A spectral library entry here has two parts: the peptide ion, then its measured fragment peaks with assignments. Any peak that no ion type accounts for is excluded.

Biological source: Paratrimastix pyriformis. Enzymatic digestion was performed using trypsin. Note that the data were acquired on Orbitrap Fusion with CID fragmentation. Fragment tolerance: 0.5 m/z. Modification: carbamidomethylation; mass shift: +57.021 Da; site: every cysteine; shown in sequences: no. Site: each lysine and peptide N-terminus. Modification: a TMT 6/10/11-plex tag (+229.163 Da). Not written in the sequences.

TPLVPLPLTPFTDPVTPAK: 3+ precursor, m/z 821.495
{376.23, 246} (y1)
{421.25, 328} (y6++)
{529.47, 97} (y8++)
{541.21, 82} (b3)
{544.32, 949} (y3)
{545.40, 166} (y3 M+1)
{581.46, 252} (b9++)
{640.25, 611} (b4)
{641.23, 229} (b4 M+1)
{645.37, 322} (y4)
{646.56, 107} (y4 M+1)
{651.49, 999} (y10++)
{702.24, 209} (y11++)
{758.83, 89} (y12++)
{802.49, 80} (b13-H2O++)
{807.08, 218} (y13++)
{841.53, 605} (y6)
{842.62, 333} (y6 M+1)
{850.45, 409} (b6)
{912.52, 85} (y15++)
{956.38, 124} (y7)
{960.37, 580} (b16++)
{1057.48, 100} (y8)
{1060.67, 158} (b8)
{1161.85, 395} (b9)
{1301.86, 250} (y10)
{1302.90, 167} (y10 M+1)
{1622.02, 119} (b13)
Match confidence: confident